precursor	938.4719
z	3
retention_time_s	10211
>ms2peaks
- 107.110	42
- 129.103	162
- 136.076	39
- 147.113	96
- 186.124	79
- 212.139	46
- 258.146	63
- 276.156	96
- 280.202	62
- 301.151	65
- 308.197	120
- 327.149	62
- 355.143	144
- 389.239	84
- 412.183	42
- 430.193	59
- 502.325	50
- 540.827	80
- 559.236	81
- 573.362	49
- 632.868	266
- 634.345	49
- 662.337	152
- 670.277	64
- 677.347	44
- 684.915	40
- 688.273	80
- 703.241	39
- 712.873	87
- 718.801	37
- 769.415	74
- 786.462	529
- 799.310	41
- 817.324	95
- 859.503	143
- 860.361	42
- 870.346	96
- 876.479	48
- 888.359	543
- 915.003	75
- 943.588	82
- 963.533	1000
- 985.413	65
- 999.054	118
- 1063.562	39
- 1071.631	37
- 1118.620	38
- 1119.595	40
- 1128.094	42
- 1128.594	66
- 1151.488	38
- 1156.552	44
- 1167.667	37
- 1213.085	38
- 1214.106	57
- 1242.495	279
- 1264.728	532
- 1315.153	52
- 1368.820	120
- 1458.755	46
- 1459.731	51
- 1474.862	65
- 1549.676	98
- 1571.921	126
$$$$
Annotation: {"y1 +K": 147.113, "y2 +E": 276.156, "y3 +L": 389.239, "y4 +L": 502.325, "y5 +A": 573.362, "y9": 943.588, "y10²⁺ +H": 540.827, "y11 +S": 1167.667, "y12 +P": 1264.728, "y12²⁺": 632.868, "y14 +PI": 1474.862, "y15 +P": 1571.921, "y15²⁺": 786.462, "y17²⁺ +PC(cam)": 915.003, "y18²⁺ +P": 963.533, "y19²⁺ +A": 999.054, "y20²⁺ +E": 1063.562, "y21²⁺ +E": 1128.094, "b2 +GK": 186.124, "b3 +D": 301.151, "b4 +E": 430.193, "b5 +E": 559.236, "b6 +E": 688.273, "b7 +E": 817.324, "b8 +A": 888.359, "b9 +P": 985.413, "b11 +PC(cam)": 1242.495, "b12²⁺ +P": 670.277, "b13²⁺ +P": 718.801, "b14 +I": 1549.676, "b22²⁺": 1156.552, "b23²⁺ +L": 1213.085, "y1-H2O": 129.103, "y2-H2O": 258.146, "b4-H2O": 412.183, "b7-H2O": 799.310, "b8-H2O": 870.346, "a8": 860.361, "int PPI": 308.197, "int PPC(cam)": 355.143, "int PPC(cam)PPI": 662.337, "y21²⁺ M+1": 1128.594}
Candidate: GKDEEEEAPPC(cam)PPIPSHGSILALLEK (confidence 99%)
Elemental formula: C123H197N31O42S; Monoisotopic mass: 2812.3953 Da; Mass error: -0.5 ppm; Share of listed intensity explained: 83%; Bond coverage: 20 of 25; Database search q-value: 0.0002; From protein: Proteasome activator complex subunit 1 (PSME1, A0A8V0XHF1); Location: 105-130; Observed mass: 2812.394 Da

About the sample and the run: Protease for the digest: trypsin. Fragmentation: HCD; instrument: Q Exactive.